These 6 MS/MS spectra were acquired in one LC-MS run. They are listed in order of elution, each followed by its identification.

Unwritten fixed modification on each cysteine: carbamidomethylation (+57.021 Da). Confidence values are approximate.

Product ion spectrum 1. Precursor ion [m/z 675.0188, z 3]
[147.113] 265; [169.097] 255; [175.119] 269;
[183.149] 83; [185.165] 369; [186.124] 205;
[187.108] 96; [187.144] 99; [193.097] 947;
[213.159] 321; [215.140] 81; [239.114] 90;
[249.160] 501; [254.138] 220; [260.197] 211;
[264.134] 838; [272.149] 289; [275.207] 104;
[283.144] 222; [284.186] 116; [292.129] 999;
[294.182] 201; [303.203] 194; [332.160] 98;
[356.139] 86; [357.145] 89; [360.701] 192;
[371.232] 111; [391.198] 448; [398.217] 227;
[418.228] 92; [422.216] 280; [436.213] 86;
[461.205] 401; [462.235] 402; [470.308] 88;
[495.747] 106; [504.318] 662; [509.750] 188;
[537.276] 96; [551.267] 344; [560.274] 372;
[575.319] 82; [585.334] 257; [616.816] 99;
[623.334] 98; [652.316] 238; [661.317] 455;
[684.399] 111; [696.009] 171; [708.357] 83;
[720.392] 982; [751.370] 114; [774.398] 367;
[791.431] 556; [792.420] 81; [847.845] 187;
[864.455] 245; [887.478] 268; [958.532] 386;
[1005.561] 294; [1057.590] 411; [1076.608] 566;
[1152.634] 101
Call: GKTHFHYFTIAPAYELK
P(correct): 99%
Other candidates: -
Mods: none; Formula: C98H139N23O24; Error: -0.9 ppm; Cleavages seen: 10 of 16
Identified fragments:
[147.113] 265 y1; [169.097] 255 b2-NH3; [175.119] 269 ?;
[183.149] 83 ?; [185.165] 369 ?; [186.124] 205 b2;
[187.108] 96 ?; [187.144] 99 ?; [193.097] 947 ?;
[213.159] 321 ?; [215.140] 81 ?; [239.114] 90 ?;
[249.160] 501 ?; [254.138] 220 ?; [260.197] 211 y2;
[264.134] 838 ?; [272.149] 289 ?; [275.207] 104 ?;
[283.144] 222 ?; [284.186] 116 ?; [292.129] 999 ?;
[294.182] 201 ?; [303.203] 194 ?; [332.160] 98 int. PAY;
[356.139] 86 ?; [357.145] 89 ?; [360.701] 192 y6^2+;
[371.232] 111 y3-H2O; [391.198] 448 ?; [398.217] 227 ?;
[418.228] 92 ?; [422.216] 280 ?; [436.213] 86 b7^2+;
[461.205] 401 int. PAYE; [462.235] 402 ?; [470.308] 88 ?;
[495.747] 106 ?; [504.318] 662 ?; [509.750] 188 b8^2+;
[537.276] 96 ?; [551.267] 344 b9-H2O^2+; [560.274] 372 b9^2+;
[575.319] 82 ?; [585.334] 257 ?; [616.816] 99 b10^2+;
[623.334] 98 y5; [652.316] 238 ?; [661.317] 455 ?;
[684.399] 111 ?; [696.009] 171 ?; [708.357] 83 b6;
[720.392] 982 y6; [751.370] 114 ?; [774.398] 367 y7-NH3;
[791.431] 556 y7; [792.420] 81 ?; [847.845] 187 ?;
[864.455] 245 ?; [887.478] 268 y8-NH3; [958.532] 386 ?;
[1005.561] 294 y9; [1057.590] 411 ?; [1076.608] 566 ?;
[1152.634] 101 y10

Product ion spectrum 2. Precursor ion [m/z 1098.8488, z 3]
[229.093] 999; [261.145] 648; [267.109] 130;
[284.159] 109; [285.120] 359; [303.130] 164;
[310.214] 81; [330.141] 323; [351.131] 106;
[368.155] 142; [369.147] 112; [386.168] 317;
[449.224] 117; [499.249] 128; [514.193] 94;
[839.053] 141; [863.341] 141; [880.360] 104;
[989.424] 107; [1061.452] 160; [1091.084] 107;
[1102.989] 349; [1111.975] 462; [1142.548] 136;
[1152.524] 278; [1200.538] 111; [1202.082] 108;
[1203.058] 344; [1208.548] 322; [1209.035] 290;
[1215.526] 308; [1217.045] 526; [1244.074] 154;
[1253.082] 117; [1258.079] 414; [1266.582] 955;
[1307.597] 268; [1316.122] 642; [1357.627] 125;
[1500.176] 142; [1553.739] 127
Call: NNTGGSWYPTHPQISNHDDTPIVVTNSTIE
P(correct): 90%
Other candidates: -
Mods: none; Formula: C142H212N40O51; Error: +0.6 ppm; Cleavages seen: 11 of 29
Identified fragments:
[229.093] 999 b2; [261.145] 648 y2; [267.109] 130 ?;
[284.159] 109 ?; [285.120] 359 int. TNS-H2O; [303.130] 164 int. TNS;
[310.214] 81 int. PIV; [330.141] 323 b3; [351.131] 106 ?;
[368.155] 142 ?; [369.147] 112 b4-H2O; [386.168] 317 ?;
[449.224] 117 y4; [499.249] 128 ?; [514.193] 94 b6-NH3;
[839.053] 141 ?; [863.341] 141 b8-NH3; [880.360] 104 b8;
[989.424] 107 ?; [1061.452] 160 b19^2+; [1091.084] 107 ?;
[1102.989] 349 ?; [1111.975] 462 b20^2+; [1142.548] 136 ?;
[1152.524] 278 ?; [1200.538] 111 ?; [1202.082] 108 ?;
[1203.058] 344 ?; [1208.548] 322 ?; [1209.035] 290 ?;
[1215.526] 308 b11; [1217.045] 526 b22^2+; [1244.074] 154 ?;
[1253.082] 117 ?; [1258.079] 414 b23-NH3^2+; [1266.582] 955 b23^2+;
[1307.597] 268 b24-NH3^2+; [1316.122] 642 b24^2+; [1357.627] 125 b25-H2O^2+;
[1500.176] 142 ?; [1553.739] 127 ?

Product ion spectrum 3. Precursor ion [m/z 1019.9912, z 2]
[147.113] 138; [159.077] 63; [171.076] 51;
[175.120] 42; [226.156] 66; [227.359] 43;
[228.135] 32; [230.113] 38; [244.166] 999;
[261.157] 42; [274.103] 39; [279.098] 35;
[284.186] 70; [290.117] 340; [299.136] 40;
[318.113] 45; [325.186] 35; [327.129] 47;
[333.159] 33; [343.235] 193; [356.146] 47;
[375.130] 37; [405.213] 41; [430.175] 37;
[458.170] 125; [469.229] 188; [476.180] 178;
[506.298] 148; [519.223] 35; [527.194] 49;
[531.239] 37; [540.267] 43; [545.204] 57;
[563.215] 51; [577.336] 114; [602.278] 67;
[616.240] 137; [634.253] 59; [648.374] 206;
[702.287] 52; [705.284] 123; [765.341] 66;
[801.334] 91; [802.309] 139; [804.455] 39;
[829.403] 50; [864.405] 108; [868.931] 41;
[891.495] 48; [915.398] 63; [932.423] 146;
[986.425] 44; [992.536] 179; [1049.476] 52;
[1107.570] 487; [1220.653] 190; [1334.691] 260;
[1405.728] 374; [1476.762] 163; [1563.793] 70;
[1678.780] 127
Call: TGMADSAANIDTSGVAAYVPK
P(correct): 99%
Other candidates: -
Mods: none; Formula: C86H139N23O32S; Error: +0.1 ppm; Cleavages seen: 17 of 20
Identified fragments:
[147.113] 138 y1; [159.077] 63 b2; [171.076] 51 ?;
[175.120] 42 ?; [226.156] 66 y2-H2O; [227.359] 43 ?;
[228.135] 32 int. NI; [230.113] 38 int. SAA; [244.166] 999 y2;
[261.157] 42 ?; [274.103] 39 int. ADS; [279.098] 35 ?;
[284.186] 70 ?; [290.117] 340 b3; [299.136] 40 ?;
[318.113] 45 int. MAD; [325.186] 35 ?; [327.129] 47 ?;
[333.159] 33 ?; [343.235] 193 y3; [356.146] 47 ?;
[375.130] 37 ?; [405.213] 41 int. VAAY; [430.175] 37 ?;
[458.170] 125 b5-H2O; [469.229] 188 ?; [476.180] 178 b5;
[506.298] 148 y4; [519.223] 35 ?; [527.194] 49 ?;
[531.239] 37 ?; [540.267] 43 ?; [545.204] 57 b6-H2O;
[563.215] 51 b6; [577.336] 114 y5; [602.278] 67 ?;
[616.240] 137 b7-H2O; [634.253] 59 b7; [648.374] 206 y6;
[702.287] 52 ?; [705.284] 123 b8; [765.341] 66 ?;
[801.334] 91 ?; [802.309] 139 b9-NH3; [804.455] 39 y8;
[829.403] 50 ?; [864.405] 108 ?; [868.931] 41 ?;
[891.495] 48 y9; [915.398] 63 b10-NH3; [932.423] 146 b10;
[986.425] 44 ?; [992.536] 179 y10; [1049.476] 52 ?;
[1107.570] 487 y11; [1220.653] 190 y12; [1334.691] 260 y13;
[1405.728] 374 y14; [1476.762] 163 y15; [1563.793] 70 y16;
[1678.780] 127 ?

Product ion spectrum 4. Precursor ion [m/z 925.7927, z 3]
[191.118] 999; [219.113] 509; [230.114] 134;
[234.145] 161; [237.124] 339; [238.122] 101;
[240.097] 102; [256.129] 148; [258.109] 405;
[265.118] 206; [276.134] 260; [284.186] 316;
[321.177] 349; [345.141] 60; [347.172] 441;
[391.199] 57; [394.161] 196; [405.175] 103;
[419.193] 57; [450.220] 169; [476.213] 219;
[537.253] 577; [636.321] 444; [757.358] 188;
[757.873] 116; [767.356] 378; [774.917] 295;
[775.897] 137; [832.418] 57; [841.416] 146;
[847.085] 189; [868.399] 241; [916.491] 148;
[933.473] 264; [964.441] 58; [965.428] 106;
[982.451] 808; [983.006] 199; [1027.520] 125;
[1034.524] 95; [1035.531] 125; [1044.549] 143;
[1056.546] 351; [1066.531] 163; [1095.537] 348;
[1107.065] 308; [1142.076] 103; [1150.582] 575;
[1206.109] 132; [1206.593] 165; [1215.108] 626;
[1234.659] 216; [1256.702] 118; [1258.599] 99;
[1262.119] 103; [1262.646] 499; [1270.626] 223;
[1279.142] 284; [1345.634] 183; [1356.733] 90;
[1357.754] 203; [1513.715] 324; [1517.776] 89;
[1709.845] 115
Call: AFQESTFVRPVPASYINTMVSESSK
P(correct): 99%
Other candidates: -
Mods: none; Formula: C123H191N31O40S; Error: -0.8 ppm; Cleavages seen: 20 of 24
Identified fragments:
[191.118] 999 a2; [219.113] 509 b2; [230.114] 134 int. QE-CO;
[234.145] 161 y2; [237.124] 339 ?; [238.122] 101 ?;
[240.097] 102 int. QE-H2O; [256.129] 148 int. PAS; [258.109] 405 int. QE;
[265.118] 206 ?; [276.134] 260 int. FQ; [284.186] 316 ?;
[321.177] 349 y3; [345.141] 60 int. QES; [347.172] 441 b3;
[391.199] 57 int. YIN; [394.161] 196 ?; [405.175] 103 int. FQE;
[419.193] 57 int. PASY; [450.220] 169 y4; [476.213] 219 b4;
[537.253] 577 y5; [636.321] 444 y6; [757.358] 188 y14^2+;
[757.873] 116 ?; [767.356] 378 y7; [774.917] 295 ?;
[775.897] 137 ?; [832.418] 57 b15-NH3^2+; [841.416] 146 ?;
[847.085] 189 ?; [868.399] 241 y8; [916.491] 148 ?;
[933.473] 264 y17^2+; [964.441] 58 y9-H2O; [965.428] 106 y9-NH3;
[982.451] 808 y9; [983.006] 199 y18^2+; [1027.520] 125 ?;
[1034.524] 95 ?; [1035.531] 125 ?; [1044.549] 143 ?;
[1056.546] 351 y19^2+; [1066.531] 163 b9; [1095.537] 348 y10;
[1107.065] 308 y20^2+; [1142.076] 103 y21-NH3^2+; [1150.582] 575 y21^2+;
[1206.109] 132 y22-H2O^2+; [1206.593] 165 y22-NH3^2+; [1215.108] 626 y22^2+;
[1234.659] 216 a11; [1256.702] 118 ?; [1258.599] 99 y11;
[1262.119] 103 ?; [1262.646] 499 b11; [1270.626] 223 y23-NH3^2+;
[1279.142] 284 y23^2+; [1345.634] 183 y12; [1356.733] 90 ?;
[1357.754] 203 ?; [1513.715] 324 y14; [1517.776] 89 b14;
[1709.845] 115 y16

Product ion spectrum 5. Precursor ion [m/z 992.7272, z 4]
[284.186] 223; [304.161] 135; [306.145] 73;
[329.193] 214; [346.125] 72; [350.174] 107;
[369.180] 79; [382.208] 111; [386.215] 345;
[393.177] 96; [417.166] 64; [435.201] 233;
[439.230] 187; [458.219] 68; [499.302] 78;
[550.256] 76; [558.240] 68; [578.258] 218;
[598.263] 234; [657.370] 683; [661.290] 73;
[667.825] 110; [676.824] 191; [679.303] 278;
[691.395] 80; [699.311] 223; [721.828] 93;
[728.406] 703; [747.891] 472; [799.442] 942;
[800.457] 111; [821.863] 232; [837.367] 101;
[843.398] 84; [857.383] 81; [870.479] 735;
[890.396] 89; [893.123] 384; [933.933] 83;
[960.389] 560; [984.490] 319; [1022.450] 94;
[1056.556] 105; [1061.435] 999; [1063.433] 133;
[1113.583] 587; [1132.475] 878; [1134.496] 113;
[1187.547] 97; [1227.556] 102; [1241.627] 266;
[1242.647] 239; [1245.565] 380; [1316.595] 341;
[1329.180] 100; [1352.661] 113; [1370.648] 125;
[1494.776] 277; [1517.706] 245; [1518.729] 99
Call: VLTAGGFHSNPSTTFYADTEVYDPGVQGWAAAGTLGGPR
P(correct): 90%
Other candidates: -
Mods: none; Formula: C178H259N47O57; Error: -0.4 ppm; Cleavages seen: 14 of 38
Identified fragments:
[284.186] 223 ?; [304.161] 135 ?; [306.145] 73 ?;
[329.193] 214 y3; [346.125] 72 int. DTE; [350.174] 107 ?;
[369.180] 79 ?; [382.208] 111 int. PGVQ; [386.215] 345 y4;
[393.177] 96 ?; [417.166] 64 ?; [435.201] 233 ?;
[439.230] 187 int. PGVQG; [458.219] 68 ?; [499.302] 78 y5;
[550.256] 76 ?; [558.240] 68 ?; [578.258] 218 ?;
[598.263] 234 ?; [657.370] 683 y7; [661.290] 73 ?;
[667.825] 110 ?; [676.824] 191 b14-H2O^2+; [679.303] 278 ?;
[691.395] 80 ?; [699.311] 223 ?; [721.828] 93 ?;
[728.406] 703 y8; [747.891] 472 y16^2+; [799.442] 942 y9;
[800.457] 111 ?; [821.863] 232 ?; [837.367] 101 ?;
[843.398] 84 ?; [857.383] 81 ?; [870.479] 735 y10;
[890.396] 89 ?; [893.123] 384 ?; [933.933] 83 b18^2+;
[960.389] 560 ?; [984.490] 319 b10; [1022.450] 94 ?;
[1056.556] 105 y11; [1061.435] 999 ?; [1063.433] 133 ?;
[1113.583] 587 y12; [1132.475] 878 ?; [1134.496] 113 ?;
[1187.547] 97 ?; [1227.556] 102 ?; [1241.627] 266 y13;
[1242.647] 239 ?; [1245.565] 380 ?; [1316.595] 341 ?;
[1329.180] 100 ?; [1352.661] 113 b14-H2O; [1370.648] 125 b14;
[1494.776] 277 y16; [1517.706] 245 ?; [1518.729] 99 ?

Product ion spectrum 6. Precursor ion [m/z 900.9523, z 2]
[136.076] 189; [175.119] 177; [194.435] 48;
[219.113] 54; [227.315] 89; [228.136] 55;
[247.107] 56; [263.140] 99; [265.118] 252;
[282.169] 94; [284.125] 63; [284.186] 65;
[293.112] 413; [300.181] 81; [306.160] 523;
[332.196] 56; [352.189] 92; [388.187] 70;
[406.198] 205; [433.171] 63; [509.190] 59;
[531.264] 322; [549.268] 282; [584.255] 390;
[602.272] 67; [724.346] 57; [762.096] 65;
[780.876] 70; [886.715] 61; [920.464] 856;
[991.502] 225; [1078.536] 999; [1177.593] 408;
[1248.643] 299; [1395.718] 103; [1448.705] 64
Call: EYLFAVSAPVGFVDMR
P(correct): 99%
Other candidates: -
Mods: none; Formula: C84H125N19O23S; Error: -0.9 ppm; Cleavages seen: 9 of 15
Identified fragments:
[136.076] 189 Imm-Y; [175.119] 177 y1; [194.435] 48 ?;
[219.113] 54 int. FA; [227.315] 89 ?; [228.136] 55 ?;
[247.107] 56 ?; [263.140] 99 ?; [265.118] 252 a2;
[282.169] 94 ?; [284.125] 63 ?; [284.186] 65 ?;
[293.112] 413 b2; [300.181] 81 ?; [306.160] 523 y2;
[332.196] 56 int. LFA; [352.189] 92 ?; [388.187] 70 b3-H2O;
[406.198] 205 b3; [433.171] 63 ?; [509.190] 59 ?;
[531.264] 322 y10-NH3^2+; [549.268] 282 ?; [584.255] 390 ?;
[602.272] 67 ?; [724.346] 57 y6; [762.096] 65 ?;
[780.876] 70 ?; [886.715] 61 ?; [920.464] 856 y8;
[991.502] 225 y9; [1078.536] 999 y10; [1177.593] 408 ?;
[1248.643] 299 y12; [1395.718] 103 y13; [1448.705] 64 ?

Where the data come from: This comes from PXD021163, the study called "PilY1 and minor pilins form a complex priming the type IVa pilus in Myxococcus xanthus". The sample was taken from Myxococcus xanthus DK 1622. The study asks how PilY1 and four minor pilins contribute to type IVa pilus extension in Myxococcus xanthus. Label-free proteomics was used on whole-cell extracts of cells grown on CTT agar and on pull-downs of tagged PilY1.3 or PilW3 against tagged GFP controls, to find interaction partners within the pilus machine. Enzyme: trypsin. For these measurements the instrument was Q Exactive.